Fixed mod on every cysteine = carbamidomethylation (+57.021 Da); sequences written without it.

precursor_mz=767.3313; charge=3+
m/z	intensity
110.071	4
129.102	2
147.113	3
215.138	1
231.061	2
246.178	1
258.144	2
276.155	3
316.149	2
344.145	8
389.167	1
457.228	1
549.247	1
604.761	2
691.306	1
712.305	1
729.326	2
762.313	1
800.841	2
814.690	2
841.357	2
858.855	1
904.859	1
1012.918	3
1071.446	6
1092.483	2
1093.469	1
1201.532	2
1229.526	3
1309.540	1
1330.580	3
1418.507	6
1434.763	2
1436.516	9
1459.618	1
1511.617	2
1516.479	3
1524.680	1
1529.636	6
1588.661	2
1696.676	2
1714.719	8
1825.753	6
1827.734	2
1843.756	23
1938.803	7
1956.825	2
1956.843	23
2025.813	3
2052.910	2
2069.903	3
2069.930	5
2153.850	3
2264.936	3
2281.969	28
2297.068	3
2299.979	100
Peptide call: none found

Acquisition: The biological source of the sample is Homo sapiens. Recorded for this sample: material: cell lysate immunoprecipitate; genotype: USP20-Flag overexpression; treatment: anti-Flag (USP20-Flag) pull-down. Proteolysis was carried out with trypsin. The mass spectrometer was Orbitrap Exploris 480. The software merged each recognised isotope cluster into one peak at charge 1.